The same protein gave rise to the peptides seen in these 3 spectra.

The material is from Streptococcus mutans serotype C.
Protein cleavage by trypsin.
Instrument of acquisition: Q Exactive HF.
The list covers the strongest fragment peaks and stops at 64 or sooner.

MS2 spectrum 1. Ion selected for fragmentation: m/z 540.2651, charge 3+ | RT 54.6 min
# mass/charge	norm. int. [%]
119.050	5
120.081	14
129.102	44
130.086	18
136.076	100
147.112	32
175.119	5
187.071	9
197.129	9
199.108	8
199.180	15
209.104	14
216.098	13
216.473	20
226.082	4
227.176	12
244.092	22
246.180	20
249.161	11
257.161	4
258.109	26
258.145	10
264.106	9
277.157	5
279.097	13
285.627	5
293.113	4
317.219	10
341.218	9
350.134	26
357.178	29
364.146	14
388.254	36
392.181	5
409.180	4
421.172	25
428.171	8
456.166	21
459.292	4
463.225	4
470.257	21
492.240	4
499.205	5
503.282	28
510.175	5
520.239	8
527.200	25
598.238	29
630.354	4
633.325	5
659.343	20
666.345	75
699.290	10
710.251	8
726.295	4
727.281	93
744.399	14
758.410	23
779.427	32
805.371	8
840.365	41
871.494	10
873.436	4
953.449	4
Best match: C(+57.02)SAHAAQ(+0.98)ILYDAAVK, high, 99%
Assignments: 147.112 [y1], 246.180 [y2], 317.219 [y3], 388.254 [y4], 503.282 [y5], 666.345 [y6], 779.427 [y7], 456.166 [b4], 527.200 [b5], 264.106 [b5^2], 598.238 [b6], 727.281 [b7], 364.146 [b7^2], 840.365 [b8], 953.449 [b9], 129.102 [y1-H2O], 130.086 [y1-NH3], 710.251 [b7-NH3], 428.171 [a4], 499.205 [a5], 699.290 [a7], 187.071 [int. DA], 199.180 [int. IL-CO], 209.104 [int. AH], 227.176 [int. IL], 258.109 [int. DAA], 279.097 [int. YD], 350.134 [int. YDA], 357.178 [int. DAAV], 392.181 [int. LYD], 409.180 [int. HAAQ(+0.98)], 421.172 [int. YDAA], 136.076 [Imm-Y]

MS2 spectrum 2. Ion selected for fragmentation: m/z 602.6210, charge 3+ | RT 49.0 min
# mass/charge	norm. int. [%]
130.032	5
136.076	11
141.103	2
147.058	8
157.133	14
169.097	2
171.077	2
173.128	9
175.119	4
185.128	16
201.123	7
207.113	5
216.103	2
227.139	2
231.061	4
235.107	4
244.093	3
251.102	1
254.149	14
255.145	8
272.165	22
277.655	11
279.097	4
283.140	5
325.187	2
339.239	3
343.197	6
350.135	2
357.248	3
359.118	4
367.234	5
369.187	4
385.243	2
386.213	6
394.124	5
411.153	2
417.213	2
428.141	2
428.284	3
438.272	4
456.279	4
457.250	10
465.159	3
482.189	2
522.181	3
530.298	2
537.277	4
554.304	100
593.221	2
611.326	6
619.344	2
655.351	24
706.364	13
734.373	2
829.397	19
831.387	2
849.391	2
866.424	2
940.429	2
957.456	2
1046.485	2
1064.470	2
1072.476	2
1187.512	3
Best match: LASLAYDDQC(+71.04)TPANPR, fairly high, 90%
Assignments: 175.119 [y1], 386.213 [y3], 457.250 [y4], 554.304 [y5], 277.655 [y5^2], 655.351 [y6], 829.397 [y7], 957.456 [y8], 1072.476 [y9], 1187.512 [y10], 185.128 [b2], 272.165 [b3], 385.243 [b4], 456.279 [b5], 619.344 [b6], 734.373 [b7], 849.391 [b8], 255.145 [y2-NH3], 369.187 [y3-NH3], 537.277 [y5-NH3], 940.429 [y8-NH3], 254.149 [b3-H2O], 367.234 [b4-H2O], 438.272 [b5-H2O], 831.387 [b8-H2O], 157.133 [a2], 357.248 [a4], 428.284 [a5], 141.103 [int. PA-CO], 169.097 [int. PA], 173.128 [int. SL-CO], 201.123 [int. SL], 207.113 [int. AY-CO], 231.061 [int. DD], 235.107 [int. AY], 244.093 [int. DQ], 251.102 [int. YD-CO], 279.097 [int. YD], 283.140 [int. PAN], 343.197 [int. ASLA], 350.135 [int. AYD], 359.118 [int. DDQ], 394.124 [int. YDD], 465.159 [int. AYDD], 522.181 [int. YDDQ], 136.076 [Imm-Y]

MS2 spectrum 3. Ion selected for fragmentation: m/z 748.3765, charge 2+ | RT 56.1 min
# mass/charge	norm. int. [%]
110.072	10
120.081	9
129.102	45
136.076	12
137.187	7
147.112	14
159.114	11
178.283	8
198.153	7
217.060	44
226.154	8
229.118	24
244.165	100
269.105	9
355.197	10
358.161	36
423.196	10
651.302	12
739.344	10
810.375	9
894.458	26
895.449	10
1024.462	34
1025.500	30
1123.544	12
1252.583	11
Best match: IDQ(+0.98)LMHAVDVEPK, high, 99%
Assignments: 147.112 [y1], 244.165 [y2], 894.458 [y8], 1025.500 [y9], 229.118 [b2], 358.161 [b3], 739.344 [b6], 810.375 [b7], 1024.462 [b9], 1123.544 [b10], 1252.583 [b11], 129.102 [y1-H2O], 226.154 [y2-H2O], 355.197 [y3-H2O], 269.105 [int. MH], 423.196 [int. HAVD], 110.072 [Imm-H]

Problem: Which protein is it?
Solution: Aldehyde-alcohol dehydrogenase (adhE, A0AAX1K2M4).

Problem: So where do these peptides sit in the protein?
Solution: CSAHAAQILYDAAVK (156-170), IDQLMHAVDVEPK (829-841), LASLAYDDQCTPANPR (859-874).

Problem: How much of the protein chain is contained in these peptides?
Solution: The coverage comes to 44 of 889 residues, or 5%.